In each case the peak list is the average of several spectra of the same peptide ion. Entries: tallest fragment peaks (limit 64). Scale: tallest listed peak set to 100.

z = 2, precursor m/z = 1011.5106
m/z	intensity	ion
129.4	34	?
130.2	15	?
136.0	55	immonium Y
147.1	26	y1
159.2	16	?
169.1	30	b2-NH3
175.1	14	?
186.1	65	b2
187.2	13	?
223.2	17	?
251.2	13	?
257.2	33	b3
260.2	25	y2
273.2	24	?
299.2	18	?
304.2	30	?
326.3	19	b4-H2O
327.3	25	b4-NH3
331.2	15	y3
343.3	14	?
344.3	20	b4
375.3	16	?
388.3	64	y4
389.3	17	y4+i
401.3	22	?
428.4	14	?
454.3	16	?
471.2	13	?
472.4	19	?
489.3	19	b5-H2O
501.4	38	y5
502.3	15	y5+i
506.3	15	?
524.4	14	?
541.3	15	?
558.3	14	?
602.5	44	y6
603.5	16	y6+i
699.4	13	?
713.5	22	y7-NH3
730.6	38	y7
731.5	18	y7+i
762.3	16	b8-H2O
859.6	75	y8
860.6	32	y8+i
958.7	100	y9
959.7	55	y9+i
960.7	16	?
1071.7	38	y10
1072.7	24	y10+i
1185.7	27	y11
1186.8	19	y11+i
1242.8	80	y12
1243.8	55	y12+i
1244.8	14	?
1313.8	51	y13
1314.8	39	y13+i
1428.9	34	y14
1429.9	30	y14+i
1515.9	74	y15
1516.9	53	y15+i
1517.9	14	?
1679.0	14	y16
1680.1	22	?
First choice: GQASYSDAGNIVEQTLGAIK
Match probability: 99%
PTMs: none
Molecular formula: C86H140N24O32
Stretches of unproven order: G1-Q2

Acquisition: Organism: Zea mays. For these spectra the fragmentation method was HCD. MS2 resolution: low (0.5 m/z tolerance).